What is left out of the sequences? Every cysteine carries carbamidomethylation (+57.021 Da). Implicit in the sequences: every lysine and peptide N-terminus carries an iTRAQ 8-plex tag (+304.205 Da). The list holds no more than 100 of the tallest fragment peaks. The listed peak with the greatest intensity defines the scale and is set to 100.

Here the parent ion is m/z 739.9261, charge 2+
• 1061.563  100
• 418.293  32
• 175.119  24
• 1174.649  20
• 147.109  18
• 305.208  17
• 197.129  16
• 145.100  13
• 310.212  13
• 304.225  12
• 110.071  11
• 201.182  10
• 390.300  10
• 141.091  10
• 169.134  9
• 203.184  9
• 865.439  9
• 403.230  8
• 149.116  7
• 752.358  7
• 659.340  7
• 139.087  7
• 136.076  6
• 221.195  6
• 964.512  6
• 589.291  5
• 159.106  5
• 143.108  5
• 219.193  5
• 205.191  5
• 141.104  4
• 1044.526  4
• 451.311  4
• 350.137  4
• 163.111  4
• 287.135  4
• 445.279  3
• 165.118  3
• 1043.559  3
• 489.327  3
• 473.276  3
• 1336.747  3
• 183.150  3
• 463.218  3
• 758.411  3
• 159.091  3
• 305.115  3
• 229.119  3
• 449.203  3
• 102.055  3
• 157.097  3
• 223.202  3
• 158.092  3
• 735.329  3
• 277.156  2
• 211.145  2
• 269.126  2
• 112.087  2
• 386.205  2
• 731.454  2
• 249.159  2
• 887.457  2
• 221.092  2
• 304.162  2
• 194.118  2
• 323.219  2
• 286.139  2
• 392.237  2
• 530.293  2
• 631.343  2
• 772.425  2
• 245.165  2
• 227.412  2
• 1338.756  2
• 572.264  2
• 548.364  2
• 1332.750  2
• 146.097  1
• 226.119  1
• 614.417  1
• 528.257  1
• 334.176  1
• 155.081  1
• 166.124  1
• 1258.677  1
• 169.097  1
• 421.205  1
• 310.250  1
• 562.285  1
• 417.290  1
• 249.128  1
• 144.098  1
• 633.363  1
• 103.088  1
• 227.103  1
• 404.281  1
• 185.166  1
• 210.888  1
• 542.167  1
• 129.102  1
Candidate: IPVLYGEVER [very high]
Precursor mass error: -4.8 ppm
Share of listed intensity explained: 55%
Bond coverage: 8 of 9
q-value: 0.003
Species: Capra hircus
Neutral mass: 1477.838 Da
Order not shown by the fragments: G6-E7
Assignments:
ion	m/z
Imm-E	102.055
Imm-R-NH3	112.087
Imm-Y	136.076
y1-NH3	158.092
int. PV-CO	169.134
y1	175.119
int. PV	197.129
int. YG	221.092
int. EV	229.119
int. LY-CO	249.159
int. LY	277.156
int. GEV	286.139
y2-NH3	287.135
y2	304.162
int. PVL	310.212
int. LYG	334.176
int. YGE	350.137
y3-NH3	386.205
a1	390.300
y3	403.230
b1	418.293
int. YGEV	449.203
int. LYGE	463.218
int. PVLY	473.276
int. PVLYG	530.293
y5-NH3	572.264
y5	589.291
b3	614.417
int. PVLYGE	659.340
y6-NH3	735.329
y6	752.358
y7	865.439
y8	964.512
y9-H2O	1043.559
y9-NH3	1044.526
y9	1061.563

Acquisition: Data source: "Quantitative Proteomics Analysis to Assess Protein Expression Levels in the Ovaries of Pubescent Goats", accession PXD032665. The analysed material came from Capra hircus. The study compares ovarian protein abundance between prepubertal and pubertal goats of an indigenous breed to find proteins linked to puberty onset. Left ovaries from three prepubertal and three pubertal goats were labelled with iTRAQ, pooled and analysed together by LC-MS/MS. Conditions of this sample: strain: Anhui white goat; material: ovary; itraq mix: prepubertal and pubertal ovaries. Digested with trypsin. Source instrument: Q Exactive HF.